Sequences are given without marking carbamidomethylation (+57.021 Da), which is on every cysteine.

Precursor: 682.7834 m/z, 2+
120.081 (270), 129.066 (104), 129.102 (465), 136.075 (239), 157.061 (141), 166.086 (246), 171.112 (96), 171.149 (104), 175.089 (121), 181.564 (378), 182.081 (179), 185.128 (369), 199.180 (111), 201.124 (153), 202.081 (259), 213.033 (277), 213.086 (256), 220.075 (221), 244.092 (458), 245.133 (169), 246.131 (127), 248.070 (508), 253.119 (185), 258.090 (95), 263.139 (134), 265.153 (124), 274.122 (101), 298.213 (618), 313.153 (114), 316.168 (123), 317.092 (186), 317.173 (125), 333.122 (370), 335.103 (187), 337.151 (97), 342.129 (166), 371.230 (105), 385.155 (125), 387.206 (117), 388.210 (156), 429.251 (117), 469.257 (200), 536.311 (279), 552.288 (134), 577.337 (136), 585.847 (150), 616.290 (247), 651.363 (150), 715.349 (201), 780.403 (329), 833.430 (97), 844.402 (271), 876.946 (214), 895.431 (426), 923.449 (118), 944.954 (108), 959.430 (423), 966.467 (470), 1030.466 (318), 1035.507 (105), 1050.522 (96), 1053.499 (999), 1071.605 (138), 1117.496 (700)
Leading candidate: SCSADEVM[Oxidation]RFF (99%)
Modifications: oxidation on M8
Theoretical neutral mass: 1363.5537 Da
Precursor error: -1.0 ppm
Intensity explained: 43%
Bond coverage: 8 of 10
Source protein: Heterogeneous nuclear ribonucleoprotein H2 (HNRNPH2, P55795)
Protein's organism: Homo sapiens
Ion assignments:
1053.499: y9-CH4SO
1117.496: y9
248.070: b2
966.467: y8-CH4SO
895.431: y7-CH4SO
959.430: y7
780.403: y6-CH4SO
1030.466: y8
844.402: y6
120.081: imm(F)
616.290: y4
166.086: y1
220.075: a2
469.257: y3
335.103: b3
317.092: b3-H2O
651.363: y5-CH4SO
552.288: y4-CH4SO
313.153: y2

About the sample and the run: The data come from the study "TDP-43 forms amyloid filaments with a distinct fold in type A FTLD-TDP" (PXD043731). The sample was prepared from Homo sapiens. The study determines cryo-EM structures of assembled TDP-43 filaments from prefrontal cortex of individuals with type A FTLD-TDP. Mass spectrometry of the sarkosyl-insoluble, pronase-treated filament fraction was used to identify post-translational modifications of assembled TDP-43. The two runs are STAGE-tip fractions of chymotryptic digests; there is no control group. Proteolysis was carried out with chymotrypsin. Mass spectrometer: Orbitrap Eclipse. Fragmentation method: HCD.